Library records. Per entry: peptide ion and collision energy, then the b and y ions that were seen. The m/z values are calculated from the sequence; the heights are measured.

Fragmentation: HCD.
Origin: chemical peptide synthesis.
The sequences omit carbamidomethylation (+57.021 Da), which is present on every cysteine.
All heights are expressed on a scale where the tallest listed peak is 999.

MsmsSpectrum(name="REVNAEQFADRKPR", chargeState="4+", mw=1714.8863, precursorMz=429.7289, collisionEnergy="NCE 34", mass=np.array([175.119, 186.127, 250.135, 272.172, 278.688, 285.653, 286.151, 297.172, 336.201, 350.175, 371.720, 385.219, 400.267, 406.551, 445.254, 499.262, 509.283, 556.368, 570.299, 573.804, 609.323, 666.344, 699.342, 742.432, 827.401]), int=np.array([120, 8, 43, 126, 497, 33, 451, 13, 67, 9, 310, 522, 76, 4, 813, 701, 999, 27, 446, 344, 189, 26, 96, 5, 15]), assignment=["y1", "y4 3+", "b4 2+", "y2", "y4 2+", "b5 2+", "b2", "y7 3+", "y5 2+", "b6 2+", "y6 2+", "b3", "y3", "y10 3+", "y7 2+", "b4", "y8 2+", "y4", "b5", "y9 2+", "y10 2+", "y11 2+", "b6", "y6", "b7"])

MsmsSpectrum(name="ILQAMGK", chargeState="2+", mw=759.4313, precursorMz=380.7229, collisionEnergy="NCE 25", mass=np.array([147.113, 204.134, 227.175, 267.639, 324.181, 335.175, 355.234, 406.212, 426.271, 534.270, 647.354]), int=np.array([48, 179, 296, 16, 70, 213, 34, 340, 11, 999, 851]), assignment=["y1", "y2", "b2", "y5 2+", "y6 2+", "y3", "b3", "y4", "b4", "y5", "y6"])

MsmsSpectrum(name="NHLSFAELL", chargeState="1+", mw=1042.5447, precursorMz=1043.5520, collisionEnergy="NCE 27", mass=np.array([252.109, 365.193, 452.225, 670.331, 799.373, 912.457]), int=np.array([590, 703, 465, 480, 999, 686]), assignment=["b2", "b3", "b4", "b6", "b7", "b8"])

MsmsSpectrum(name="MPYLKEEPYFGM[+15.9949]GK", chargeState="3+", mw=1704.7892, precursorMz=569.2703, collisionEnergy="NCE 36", mass=np.array([147.113, 204.134, 229.101, 351.170, 392.164, 408.191, 408.191, 505.248, 555.260, 601.282, 657.824, 718.323, 739.355, 762.385, 787.882, 815.376, 891.428, 944.418, 1073.461, 1201.556, 1314.640]), int=np.array([159, 430, 59, 213, 224, 999, 999, 88, 980, 177, 104, 361, 111, 75, 75, 861, 114, 152, 284, 136, 30]), assignment=["y1", "y2", "b2", "y3", "b3", "y4", "y7 2+", "b4", "y5", "y10 2+", "y11 2+", "y6", "y12 2+", "b6", "y13 2+", "y7", "b7", "y8", "y9", "y10", "y11"])

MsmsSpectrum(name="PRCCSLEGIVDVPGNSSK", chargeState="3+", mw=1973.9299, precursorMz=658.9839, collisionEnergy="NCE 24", mass=np.array([295.151, 331.131, 344.685, 387.673, 451.733, 452.194, 480.705, 537.247, 586.781, 589.294, 644.295, 688.362, 693.829, 774.339, 803.389, 902.458, 914.919, 960.403, 1072.563, 1073.487, 1201.606, 1287.582, 1386.650]), int=np.array([68, 16, 19, 23, 84, 122, 457, 440, 282, 999, 667, 194, 248, 84, 713, 575, 29, 300, 73, 221, 23, 20, 18]), assignment=["y6 2+", "b5 2+", "y7 2+", "b6 2+", "y9 2+", "b7 2+", "b8 2+", "b9 2+", "b10 2+", "y6", "b11 2+", "y7", "b12 2+", "b6", "y8", "y9", "b17 2+", "b8", "y11", "b9", "y12", "b11", "b12"])